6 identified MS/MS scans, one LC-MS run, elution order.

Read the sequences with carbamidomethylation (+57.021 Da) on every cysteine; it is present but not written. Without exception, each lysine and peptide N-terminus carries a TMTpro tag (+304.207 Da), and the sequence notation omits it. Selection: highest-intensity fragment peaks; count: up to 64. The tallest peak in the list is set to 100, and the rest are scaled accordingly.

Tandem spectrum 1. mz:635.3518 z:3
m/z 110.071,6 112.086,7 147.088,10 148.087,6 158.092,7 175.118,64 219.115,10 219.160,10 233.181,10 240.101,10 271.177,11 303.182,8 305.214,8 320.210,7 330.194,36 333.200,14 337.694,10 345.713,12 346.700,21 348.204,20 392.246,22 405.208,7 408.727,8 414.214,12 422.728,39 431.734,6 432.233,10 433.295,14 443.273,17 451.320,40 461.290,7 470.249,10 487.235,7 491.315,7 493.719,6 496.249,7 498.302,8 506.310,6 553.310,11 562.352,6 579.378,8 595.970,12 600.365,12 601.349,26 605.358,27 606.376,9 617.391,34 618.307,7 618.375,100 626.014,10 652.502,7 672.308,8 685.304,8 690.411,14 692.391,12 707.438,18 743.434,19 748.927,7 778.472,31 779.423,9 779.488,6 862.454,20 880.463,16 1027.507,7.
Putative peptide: SVNSSTM(+15.99)VAQQK (0.99)
Elemental formula: C67[13C]14H140N18[15N]4O27S | Bonds covered: 11 of 11 | Source protein: Septin-7 (SEPTIN7, Q16181) | Position in protein: 14-25 | Taxon: Homo sapiens
Peak assignments: intact tag = 305.214 | y3-NH3++ = 345.713 | b1 = 392.246 | y1 = 451.320 | b2 = 491.315 | y2-NH3 = 562.352 | y2 = 579.378 | b3 = 605.358 | y3-NH3 = 690.411 | b4 = 692.391 | y3 = 707.438 | y4 = 778.472 | b5 = 779.423 | b6-H2O = 862.454 | b6 = 880.463 | b7 = 1027.507

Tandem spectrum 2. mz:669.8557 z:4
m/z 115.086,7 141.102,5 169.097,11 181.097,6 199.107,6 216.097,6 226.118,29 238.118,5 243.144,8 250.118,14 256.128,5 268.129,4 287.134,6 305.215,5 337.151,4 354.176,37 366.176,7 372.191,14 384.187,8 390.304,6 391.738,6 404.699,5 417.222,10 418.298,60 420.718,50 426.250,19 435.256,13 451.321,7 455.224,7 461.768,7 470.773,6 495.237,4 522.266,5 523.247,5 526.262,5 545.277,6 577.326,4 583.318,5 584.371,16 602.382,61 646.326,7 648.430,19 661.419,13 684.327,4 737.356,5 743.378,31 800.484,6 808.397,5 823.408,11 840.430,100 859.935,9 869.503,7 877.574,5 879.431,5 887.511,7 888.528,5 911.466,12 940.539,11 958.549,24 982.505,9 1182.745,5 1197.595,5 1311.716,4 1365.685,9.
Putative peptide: LPSPTSAPQQPASQAAPPTQGQGR (0.99)
Elemental formula: C108[13C]7H187N33[15N]2O38 | Bonds covered: 14 of 23 | Source protein: Synapsin-1 (SYN1, P17600) | Position in protein: 508-531 | Taxon: Homo sapiens
Peak assignments: internal AP-CO = 141.102 | internal AP = 169.097 | internal PT-H2O = 181.097 | internal PT = 199.107 | internal SQ = 216.097 | internal PQ = 226.118 | internal SAP-H2O = 238.118 | internal SAP = 256.128 | internal ASQ = 287.134 | intact tag = 305.215 | internal PQQ = 354.176 | y7++ = 372.191 | internal SAPQ = 384.187 | a1 = 390.304 | y4 = 417.222 | b1 = 418.298 | y8++ = 420.718 | internal PASQA = 455.224 | internal PQQPA = 522.266 | internal PASQAA = 526.262 | y5 = 545.277 | b3-H2O = 584.371 | b3 = 602.382 | y6 = 646.326 | y7 = 743.378 | b5 = 800.484 | y8-NH3 = 823.408 | y8 = 840.430 | y17++ = 859.935 | b6-H2O = 869.503 | b6 = 887.511 | y9 = 911.466 | b7-H2O = 940.539 | b7 = 958.549 | y10 = 982.505 | y12 = 1197.595 | b10 = 1311.716 | y14 = 1365.685

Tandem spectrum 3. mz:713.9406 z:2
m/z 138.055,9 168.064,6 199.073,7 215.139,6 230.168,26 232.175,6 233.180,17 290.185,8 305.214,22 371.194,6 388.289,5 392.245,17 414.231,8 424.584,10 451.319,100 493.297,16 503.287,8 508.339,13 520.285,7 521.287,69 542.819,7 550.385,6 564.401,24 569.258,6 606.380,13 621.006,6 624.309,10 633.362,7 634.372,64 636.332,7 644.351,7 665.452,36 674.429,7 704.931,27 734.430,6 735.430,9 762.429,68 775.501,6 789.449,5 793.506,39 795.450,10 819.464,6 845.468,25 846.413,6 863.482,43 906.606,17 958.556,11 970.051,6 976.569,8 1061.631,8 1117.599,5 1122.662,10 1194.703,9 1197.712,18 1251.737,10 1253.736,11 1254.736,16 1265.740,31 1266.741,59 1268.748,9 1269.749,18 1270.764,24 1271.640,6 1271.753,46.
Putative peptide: SEIQTLK (0.99)
Elemental formula: C51[13C]14H113N11[15N]4O19 | Bonds covered: 6 of 6 | Source protein: E3 ubiquitin/ISG15 ligase TRIM25 (TRIM25, Q14258) | Position in protein: 286-292 | Taxon: Homo sapiens
Peak assignments: internal TL = 215.139 | intact tag = 305.214 | internal EIQ = 371.194 | b1 = 392.245 | y1 = 451.319 | a2 = 493.297 | b2 = 521.287 | y2 = 564.401 | a3 = 606.380 | b3 = 634.372 | y3 = 665.452 | p-H2O++ = 704.931 | a4 = 734.430 | b4 = 762.429 | y4-H2O = 775.501 | y4 = 793.506 | b5-H2O = 845.468 | b5 = 863.482 | b6-H2O = 958.556 | b6 = 976.569

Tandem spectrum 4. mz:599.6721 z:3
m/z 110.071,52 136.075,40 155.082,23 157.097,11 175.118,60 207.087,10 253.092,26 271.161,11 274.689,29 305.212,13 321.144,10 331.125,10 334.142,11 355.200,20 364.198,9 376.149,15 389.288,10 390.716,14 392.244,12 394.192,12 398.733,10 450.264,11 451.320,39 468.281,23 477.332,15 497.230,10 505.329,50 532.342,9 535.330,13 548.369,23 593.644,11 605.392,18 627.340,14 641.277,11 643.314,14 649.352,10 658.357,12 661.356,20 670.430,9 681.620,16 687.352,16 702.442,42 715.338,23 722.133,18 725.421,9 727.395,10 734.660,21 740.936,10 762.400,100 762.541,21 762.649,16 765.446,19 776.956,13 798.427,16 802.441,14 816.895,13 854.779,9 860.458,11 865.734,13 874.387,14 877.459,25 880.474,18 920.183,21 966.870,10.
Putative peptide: SIPYDQSPGPK (0.99)
Elemental formula: C69[13C]14H131N15[15N]4O24 | Bonds covered: 8 of 10 | Source protein: Growth hormone-inducible transmembrane protein (GHITM, Q9H3K2) | Position in protein: 179-189 | Taxon: Homo sapiens
Peak assignments: imm. Y = 136.075 | y2++ = 274.689 | intact tag = 305.212 | internal DQS = 331.125 | internal PYD = 376.149 | b1 = 392.244 | y6-H2O++ = 450.264 | y1 = 451.320 | a2 = 477.332 | b2 = 505.329 | y2 = 548.369 | y3 = 605.392 | y4 = 702.442 | b4 = 765.446 | b5 = 880.474

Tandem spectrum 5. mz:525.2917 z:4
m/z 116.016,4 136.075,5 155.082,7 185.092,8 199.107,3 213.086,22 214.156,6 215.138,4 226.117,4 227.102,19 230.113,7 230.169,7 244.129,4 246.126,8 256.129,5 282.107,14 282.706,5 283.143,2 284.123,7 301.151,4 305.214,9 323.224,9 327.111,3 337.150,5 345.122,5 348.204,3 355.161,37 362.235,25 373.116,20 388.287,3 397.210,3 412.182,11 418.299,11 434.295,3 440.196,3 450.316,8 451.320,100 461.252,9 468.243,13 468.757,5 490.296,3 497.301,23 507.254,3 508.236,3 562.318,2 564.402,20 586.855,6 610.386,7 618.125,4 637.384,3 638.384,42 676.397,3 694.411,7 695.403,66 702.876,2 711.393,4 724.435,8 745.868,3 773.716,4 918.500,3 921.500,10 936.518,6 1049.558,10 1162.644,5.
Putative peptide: GYLGPEQLPDCLK (0.99)
Elemental formula: C82[13C]14H154N18[15N]4O27S | Bonds covered: 9 of 12 | Source protein: Malate dehydrogenase, mitochondrial (MDH2, P40926) | Position in protein: 79-91 | Taxon: Homo sapiens
Peak assignments: imm. Y = 136.075 | internal GP = 155.082 | internal PD-CO = 185.092 | internal PE-CO = 199.107 | internal PD = 213.086 | internal PE = 227.102 | y2++ = 282.706 | internal GPE = 284.123 | intact tag = 305.214 | internal PEQ-H2O = 337.150 | internal PEQ = 355.161 | b1 = 362.235 | internal PDC = 373.116 | internal LGPE = 397.210 | internal GPEQ = 412.182 | y1-NH3 = 434.295 | y1 = 451.320 | internal PEQL = 468.243 | y5++ = 468.757 | a2 = 497.301 | y2 = 564.402 | a3 = 610.386 | b3 = 638.384 | b4 = 695.403 | y3 = 724.435 | y5-H2O = 918.500 | b6 = 921.500 | y5 = 936.518 | b7 = 1049.558 | b8 = 1162.644

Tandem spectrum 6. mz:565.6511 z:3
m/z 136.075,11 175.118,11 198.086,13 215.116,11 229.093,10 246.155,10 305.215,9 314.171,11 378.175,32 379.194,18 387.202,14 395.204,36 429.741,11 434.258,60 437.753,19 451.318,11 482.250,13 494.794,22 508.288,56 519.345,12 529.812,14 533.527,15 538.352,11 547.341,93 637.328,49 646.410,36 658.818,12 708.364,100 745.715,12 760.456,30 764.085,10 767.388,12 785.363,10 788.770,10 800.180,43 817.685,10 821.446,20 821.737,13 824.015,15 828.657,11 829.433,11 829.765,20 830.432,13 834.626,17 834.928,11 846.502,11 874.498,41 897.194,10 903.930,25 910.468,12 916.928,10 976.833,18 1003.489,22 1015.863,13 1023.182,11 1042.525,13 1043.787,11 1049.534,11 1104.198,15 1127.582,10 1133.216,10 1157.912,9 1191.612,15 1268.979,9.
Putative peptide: ELVNNLAEIYGR (0.99)
Elemental formula: C69[13C]7H124N18[15N]2O23 | Bonds covered: 10 of 11 | Source protein: EH domain-containing protein 3 (EHD3, Q9NZN3) | Position in protein: 330-341 | Taxon: Homo sapiens
Peak assignments: imm. Y = 136.075 | y1 = 175.118 | y2-NH3 = 215.116 | internal NN = 229.093 | intact tag = 305.215 | internal LAE = 314.171 | y3-NH3 = 378.175 | y3 = 395.204 | b1 = 434.258 | y4 = 508.288 | a2 = 519.345 | b2 = 547.341 | y5 = 637.328 | b3 = 646.410 | y6 = 708.364 | b4 = 760.456 | y7 = 821.446 | a5 = 846.502 | b5 = 874.498 | y9 = 1049.534

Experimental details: Origin (species): Homo sapiens. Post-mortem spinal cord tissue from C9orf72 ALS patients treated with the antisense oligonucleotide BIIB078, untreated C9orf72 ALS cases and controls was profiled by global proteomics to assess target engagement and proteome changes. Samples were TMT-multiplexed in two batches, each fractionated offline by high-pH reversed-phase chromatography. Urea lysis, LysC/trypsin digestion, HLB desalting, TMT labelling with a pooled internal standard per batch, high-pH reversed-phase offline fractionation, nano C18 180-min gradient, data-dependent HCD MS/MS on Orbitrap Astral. The digesting enzyme was trypsin. Measured on Orbitrap Astral (HCD).